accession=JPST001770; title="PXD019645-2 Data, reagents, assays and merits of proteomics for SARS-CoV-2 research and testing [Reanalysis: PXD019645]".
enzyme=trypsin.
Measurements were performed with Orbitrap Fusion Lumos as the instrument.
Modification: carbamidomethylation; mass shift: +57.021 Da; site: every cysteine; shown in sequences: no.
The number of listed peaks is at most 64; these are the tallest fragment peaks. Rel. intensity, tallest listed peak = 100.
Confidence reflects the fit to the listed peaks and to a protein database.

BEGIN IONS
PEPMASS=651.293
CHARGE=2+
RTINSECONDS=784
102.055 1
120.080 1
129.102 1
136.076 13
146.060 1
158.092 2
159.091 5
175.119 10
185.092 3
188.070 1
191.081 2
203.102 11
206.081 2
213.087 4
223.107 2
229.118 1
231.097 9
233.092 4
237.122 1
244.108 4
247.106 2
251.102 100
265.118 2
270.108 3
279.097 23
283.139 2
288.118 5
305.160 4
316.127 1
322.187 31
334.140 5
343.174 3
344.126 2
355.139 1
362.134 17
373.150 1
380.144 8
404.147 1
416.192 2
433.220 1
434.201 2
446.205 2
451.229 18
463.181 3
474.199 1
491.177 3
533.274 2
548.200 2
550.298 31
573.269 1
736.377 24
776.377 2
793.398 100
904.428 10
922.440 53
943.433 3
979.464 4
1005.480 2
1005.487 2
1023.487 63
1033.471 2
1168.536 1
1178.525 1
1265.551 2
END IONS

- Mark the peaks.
  102.055 imm. E; 120.080 imm. F; 136.076 imm. Y; 158.092 y1-17; 159.091 imm. W; 175.119 y1; 203.102 TE-28 internal; 213.087 TE-18 internal; 229.118 VE internal; 231.097 TE internal; 237.122 YT-28 internal; 244.108 GW internal; 247.106 YT-18 internal; 251.102 a2; 265.118 YT internal; 270.108 TEG-18 internal; 279.097 b2; 288.118 TEG internal; 305.160 y2-17; 322.187 y2; 343.174 GWV internal; 355.139 EGW-18 internal; 362.134 b3-18; 373.150 EGW internal; 380.144 b3; 433.220 y3-18; 434.201 y3-17; 451.229 y3; 474.199 TEGW internal; 491.177 b4-18; 533.274 y4-17; 548.200 b5-18; 550.298 y4; 736.377 y5; 776.377 y6-17; 793.398 y6; 904.428 y7-18; 922.440 y7; 1005.480 y8-18; 1023.487 y8; 1168.536 y9-18

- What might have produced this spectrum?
  1. DYTEGWVEFR (confidence 0.99)

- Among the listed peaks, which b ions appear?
  b2 and b3.

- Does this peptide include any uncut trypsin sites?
  None.